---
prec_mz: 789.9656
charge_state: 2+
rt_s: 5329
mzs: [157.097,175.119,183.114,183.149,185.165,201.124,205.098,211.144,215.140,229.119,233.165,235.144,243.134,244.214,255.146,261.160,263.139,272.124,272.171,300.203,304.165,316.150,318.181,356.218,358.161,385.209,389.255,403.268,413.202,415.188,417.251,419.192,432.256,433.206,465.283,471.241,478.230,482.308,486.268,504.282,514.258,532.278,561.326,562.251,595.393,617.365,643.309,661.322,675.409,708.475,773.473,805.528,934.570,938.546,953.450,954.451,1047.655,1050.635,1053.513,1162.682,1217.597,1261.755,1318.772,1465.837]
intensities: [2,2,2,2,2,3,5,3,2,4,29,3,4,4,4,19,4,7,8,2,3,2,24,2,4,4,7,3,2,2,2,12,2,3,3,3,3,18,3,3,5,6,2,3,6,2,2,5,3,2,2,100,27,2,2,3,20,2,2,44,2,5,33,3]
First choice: IFGVDLEPILPIPR (prob. 0.99)
Mods: none
Precursor mass error: -0.9 ppm
Cleavages seen: 12 of 13
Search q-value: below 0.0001
Residues the ladder does not order: P11-I12
Peak annotations:
y1 175.119
y2 272.171
y4 482.308
y5 595.393
y6 708.475
y7 805.528
y7++ 403.268
y8 934.570
y9 1047.655
y10 1162.682
y11 1261.755
y12 1318.772
y13 1465.837
b2 261.160
b3 318.181
b4 417.251
b5 532.278
y2-NH3 255.146
y4-NH3 465.283
a2 233.165
a4 389.255
a5 504.282
internal GV 157.097
internal PI-CO 183.149
internal DL-CO 201.124
internal FG 205.098
internal PI 211.144
internal LE-CO 215.140
internal DL 229.119
internal LE 243.134
internal GVD 272.124
internal FGV 304.165
internal DLE 358.161
internal GVDL 385.209
internal FGVD 419.192

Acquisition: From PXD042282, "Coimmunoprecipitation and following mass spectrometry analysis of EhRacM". Sample source (organism): Entamoeba histolytica HM-1:IMSS. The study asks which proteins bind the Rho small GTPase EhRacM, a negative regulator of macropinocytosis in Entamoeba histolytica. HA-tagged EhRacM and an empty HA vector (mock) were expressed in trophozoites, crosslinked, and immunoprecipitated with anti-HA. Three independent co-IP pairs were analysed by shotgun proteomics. Sample details: strain: HM-1:IMSS; material: trophozoites; genotype: HA-EhRacM overexpression; treatment: DSP crosslinking; medium: BIS medium; extract: anti-HA co-immunoprecipitation eluate. The peptides result from digestion with trypsin. Instrument used: Orbitrap Fusion Lumos.